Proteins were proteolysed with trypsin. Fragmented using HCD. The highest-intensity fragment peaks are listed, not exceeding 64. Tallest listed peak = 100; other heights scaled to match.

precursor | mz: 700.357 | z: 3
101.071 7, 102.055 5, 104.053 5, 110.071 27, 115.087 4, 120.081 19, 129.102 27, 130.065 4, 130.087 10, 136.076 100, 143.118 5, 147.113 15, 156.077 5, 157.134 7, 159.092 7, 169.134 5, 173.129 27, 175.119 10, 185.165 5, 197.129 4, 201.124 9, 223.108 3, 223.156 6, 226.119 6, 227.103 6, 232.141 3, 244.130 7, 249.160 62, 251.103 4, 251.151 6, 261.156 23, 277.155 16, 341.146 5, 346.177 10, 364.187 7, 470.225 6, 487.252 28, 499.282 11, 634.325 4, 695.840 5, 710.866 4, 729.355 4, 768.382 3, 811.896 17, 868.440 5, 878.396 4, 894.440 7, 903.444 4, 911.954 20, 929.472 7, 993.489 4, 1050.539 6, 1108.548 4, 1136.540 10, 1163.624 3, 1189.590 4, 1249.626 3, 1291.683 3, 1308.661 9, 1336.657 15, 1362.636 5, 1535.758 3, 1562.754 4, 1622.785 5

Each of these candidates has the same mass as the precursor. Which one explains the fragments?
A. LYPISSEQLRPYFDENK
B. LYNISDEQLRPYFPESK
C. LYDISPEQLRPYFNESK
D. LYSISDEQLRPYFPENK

Selected: D, LYSISDEQLRPYFPENK. The number of matched b and y ions is 5 for A, 4 for B, 4 for C and 19 for D.

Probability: 99%
Assigned peaks: 101.071 (immonium Q), 102.055 (immonium E), 120.081 (immonium F), 129.102 (y1-H2O+), 130.087 (y1-NH3+), 136.076 (immonium Y), 147.113 (y1+), 173.129 (internal SI-CO), 201.124 (internal SI), 223.108 (internal YS-CO), 227.103 (internal PE), 244.130 (y4++), 249.160 (a2+), 251.103 (internal YS), 261.156 (y2+), 277.155 (b2+), 341.146 (internal PEN), 346.177 (b3-H2O+), 364.187 (b3+), 470.225 (y4-NH3+), 487.252 (y4+), 634.325 (y5+), 710.866 (y11++), 768.382 (y12++), 811.896 (y13++), 868.440 (y14++), 894.440 (y7+), 903.444 (y15-NH3++), 911.954 (y15++), 993.489 (y16++), 1050.539 (y8+), 1163.624 (y9+), 1291.683 (y10+), 1535.758 (y12+), 1622.785 (y13+)